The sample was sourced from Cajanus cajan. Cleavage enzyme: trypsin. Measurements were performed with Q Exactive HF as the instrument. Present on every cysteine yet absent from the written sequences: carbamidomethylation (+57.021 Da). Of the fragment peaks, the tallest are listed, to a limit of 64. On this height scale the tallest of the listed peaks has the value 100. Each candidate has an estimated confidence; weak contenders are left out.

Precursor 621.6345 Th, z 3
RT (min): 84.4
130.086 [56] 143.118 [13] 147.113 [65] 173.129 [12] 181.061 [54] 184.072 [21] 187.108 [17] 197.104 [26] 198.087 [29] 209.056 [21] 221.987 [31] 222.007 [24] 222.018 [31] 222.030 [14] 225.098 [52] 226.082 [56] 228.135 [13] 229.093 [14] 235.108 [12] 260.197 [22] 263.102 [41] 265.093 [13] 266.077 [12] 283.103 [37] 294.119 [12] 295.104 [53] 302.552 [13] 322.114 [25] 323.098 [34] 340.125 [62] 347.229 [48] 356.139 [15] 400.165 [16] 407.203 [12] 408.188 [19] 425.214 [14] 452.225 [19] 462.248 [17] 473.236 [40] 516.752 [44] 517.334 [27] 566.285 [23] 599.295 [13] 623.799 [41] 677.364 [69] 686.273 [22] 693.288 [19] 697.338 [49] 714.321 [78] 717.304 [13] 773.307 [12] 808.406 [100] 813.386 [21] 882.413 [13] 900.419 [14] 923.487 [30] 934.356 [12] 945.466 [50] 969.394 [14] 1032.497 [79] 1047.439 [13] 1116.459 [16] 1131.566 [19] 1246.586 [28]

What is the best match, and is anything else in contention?
QNGGLFDVSHMCGLSLK
Probability: 0.99
Could also be: none

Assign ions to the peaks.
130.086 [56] [y1-NH3] 143.118 [13] [unassigned] 147.113 [65] [y1] 173.129 [12] [unassigned] 181.061 [54] [unassigned] 184.072 [21] [unassigned] 187.108 [17] [internal VS] 197.104 [26] [unassigned] 198.087 [29] [unassigned] 209.056 [21] [unassigned] 221.987 [31] [unassigned] 222.007 [24] [unassigned] 222.018 [31] [unassigned] 222.030 [14] [unassigned] 225.098 [52] [b2-H2O] 226.082 [56] [b2-NH3] 228.135 [13] [internal GGL] 229.093 [14] [internal NGG] 235.108 [12] [internal FD-CO] 260.197 [22] [y2] 263.102 [41] [internal FD] 265.093 [13] [unassigned] 266.077 [12] [unassigned] 283.103 [37] [b3-NH3] 294.119 [12] [unassigned] 295.104 [53] [unassigned] 302.552 [13] [unassigned] 322.114 [25] [unassigned] 323.098 [34] [unassigned] 340.125 [62] [b4-NH3] 347.229 [48] [y3] 356.139 [15] [internal SHM] 400.165 [16] [unassigned] 407.203 [12] [unassigned] 408.188 [19] [unassigned] 425.214 [14] [unassigned] 452.225 [19] [b5-H2O] 462.248 [17] [unassigned] 473.236 [40] [y8^2] 516.752 [44] [y9^2] 517.334 [27] [y5] 566.285 [23] [y10^2] 599.295 [13] [b6-H2O] 623.799 [41] [y11^2] 677.364 [69] [y6] 686.273 [22] [unassigned] 693.288 [19] [b13-H2O^2] 697.338 [49] [y12^2] 714.321 [78] [b7-H2O] 717.304 [13] [unassigned] 773.307 [12] [unassigned] 808.406 [100] [y7] 813.386 [21] [b8-H2O] 882.413 [13] [unassigned] 900.419 [14] [b9-H2O] 923.487 [30] [unassigned] 934.356 [12] [unassigned] 945.466 [50] [y8] 969.394 [14] [unassigned] 1032.497 [79] [y9] 1047.439 [13] [unassigned] 1116.459 [16] [unassigned] 1131.566 [19] [y10] 1246.586 [28] [y11]

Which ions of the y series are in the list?
y1, y2, y3, y5, y6, y7, y8, y9, y10, y11 and y12.